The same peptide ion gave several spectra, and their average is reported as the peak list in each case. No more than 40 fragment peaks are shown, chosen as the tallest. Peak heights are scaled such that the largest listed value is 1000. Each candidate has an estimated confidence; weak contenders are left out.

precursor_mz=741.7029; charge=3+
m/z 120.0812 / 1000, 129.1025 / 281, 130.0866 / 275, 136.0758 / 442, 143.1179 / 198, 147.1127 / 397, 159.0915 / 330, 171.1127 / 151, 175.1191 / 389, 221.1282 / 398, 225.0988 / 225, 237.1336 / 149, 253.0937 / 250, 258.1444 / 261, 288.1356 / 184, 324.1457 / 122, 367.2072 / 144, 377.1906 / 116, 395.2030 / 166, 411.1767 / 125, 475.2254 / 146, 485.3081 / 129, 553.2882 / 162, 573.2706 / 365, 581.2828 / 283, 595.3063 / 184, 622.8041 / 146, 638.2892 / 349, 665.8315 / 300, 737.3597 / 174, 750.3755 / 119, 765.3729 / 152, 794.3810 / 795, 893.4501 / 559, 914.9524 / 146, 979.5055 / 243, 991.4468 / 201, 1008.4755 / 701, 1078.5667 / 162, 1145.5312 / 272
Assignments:
175.1191  y1 +R
475.2254  y4 +GQD
638.2892  y5 +Y
737.3597  y6 +V
794.3810  y7 +G
893.4501  y8 +V
1008.4755  y9 +D
1145.5312  y10 +H
573.2706  y10 2+
622.8041  y11 2+ +V
765.3729  y14 2+ +GLD
914.9524  y16 2+ +WL
171.1127  b2 +GL
258.1444  b3 +S
395.2030  b4 +H
581.2828  b5 +W
979.5055  b9
1078.5667  b10 +V
665.8315  b12 2+ +HD
991.4468  y9-NH3
377.1906  b4-H2O
143.1179  a2
367.2072  a4
553.2882  a5
225.0988  int. SH
237.1336  int. VH
253.0937  int. HD
324.1457  int. HW
411.1767  int. SHW
136.0758  immonium Y
159.0915  immonium W
Assignment: GLSHWLGLDVHDVGVYGQDR, 0.99
Elemental formula: C99H147N29O30 | Theoretical neutral mass: 2222.0869 Da | Protein's organism: Escherichia coli | Stretches of unproven order: G1-L2, G7-D9, G17-D19

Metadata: The sample derives from Escherichia coli. Fragmentation was done with HCD.